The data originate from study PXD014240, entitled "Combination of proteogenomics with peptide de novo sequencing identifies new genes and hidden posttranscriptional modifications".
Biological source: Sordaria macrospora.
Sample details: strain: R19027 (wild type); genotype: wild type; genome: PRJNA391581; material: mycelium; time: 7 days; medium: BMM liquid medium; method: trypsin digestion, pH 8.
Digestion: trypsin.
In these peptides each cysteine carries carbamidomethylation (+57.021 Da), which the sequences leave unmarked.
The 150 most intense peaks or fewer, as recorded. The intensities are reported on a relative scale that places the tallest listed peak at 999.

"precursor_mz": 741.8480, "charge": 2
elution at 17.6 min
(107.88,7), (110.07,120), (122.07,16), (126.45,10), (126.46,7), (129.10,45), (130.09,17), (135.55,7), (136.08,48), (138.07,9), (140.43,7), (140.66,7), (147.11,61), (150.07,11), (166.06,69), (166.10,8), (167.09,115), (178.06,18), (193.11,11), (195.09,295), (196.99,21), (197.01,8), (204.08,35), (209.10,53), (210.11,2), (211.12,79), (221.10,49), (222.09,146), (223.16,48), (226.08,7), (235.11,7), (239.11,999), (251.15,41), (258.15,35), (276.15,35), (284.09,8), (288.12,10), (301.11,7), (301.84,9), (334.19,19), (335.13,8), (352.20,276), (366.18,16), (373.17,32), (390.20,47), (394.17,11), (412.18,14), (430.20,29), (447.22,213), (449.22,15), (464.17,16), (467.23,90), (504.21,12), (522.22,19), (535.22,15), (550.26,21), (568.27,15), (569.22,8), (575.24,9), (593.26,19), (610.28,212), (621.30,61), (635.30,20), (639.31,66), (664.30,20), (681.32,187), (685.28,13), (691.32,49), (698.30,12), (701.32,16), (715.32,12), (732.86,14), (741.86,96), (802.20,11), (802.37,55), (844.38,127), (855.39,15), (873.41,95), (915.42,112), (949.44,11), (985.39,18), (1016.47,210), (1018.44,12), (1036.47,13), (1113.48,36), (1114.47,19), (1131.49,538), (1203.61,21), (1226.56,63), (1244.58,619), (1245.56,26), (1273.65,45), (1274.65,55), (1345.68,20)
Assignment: THIDTAYAYGNEK - confident
Modifications: none
Chemical formula: C65H95N17O23
Error: +1.9 ppm
Matched intensity: 78%
Bond coverage: 12 of 12
Protein: NADP-dependent oxidoreductase domain-containing protein (SMACR_01090, A0A8S8ZGU4)
Residues: 71-83
Species: Sordaria macrospora
Precursor neutral mass: 1481.681 Da
Termini: one end was not made by the enzyme
Peak labels:
| m/z | ion |
|---|---|
| 110.07 | imm(H) |
| 129.10 | y1-H2O |
| 130.09 | y1-NH3 |
| 136.08 | imm(Y) |
| 147.11 | y1 |
| 211.12 | a2 |
| 221.10 | b2-H2O |
| 223.16 | internal HI-CO |
| 235.11 | internal AY |
| 239.11 | b2 |
| 251.15 | internal HI |
| 258.15 | y2-H2O |
| 276.15 | y2 |
| 288.12 | internal DTA |
| 301.11 | internal GNE |
| 334.19 | b3-H2O |
| 335.13 | internal YGN |
| 352.20 | b3 |
| 366.18 | internal HID |
| 373.17 | y3-NH3 |
| 390.20 | y3 |
| 430.20 | y4-NH3 |
| 447.22 | y4 |
| 449.22 | b4-H2O |
| 464.17 | internal YGNE |
| 467.23 | b4 |
| 550.26 | b5-H2O |
| 568.27 | b5 |
| 610.28 | y5 |
| 621.30 | b6-H2O |
| 639.31 | b6 |
| 664.30 | y6-NH3 |
| 681.32 | y6 |
| 691.32 | y12^2+ |
| 802.37 | b7 |
| 844.38 | y7 |
| 855.39 | b8-H2O |
| 873.41 | b8 |
| 915.42 | y8 |
| 1016.47 | y9 |
| 1036.47 | b9 |
| 1113.48 | y10-H2O |
| 1131.49 | y10 |
| 1226.56 | y11-H2O |
| 1244.58 | y11 |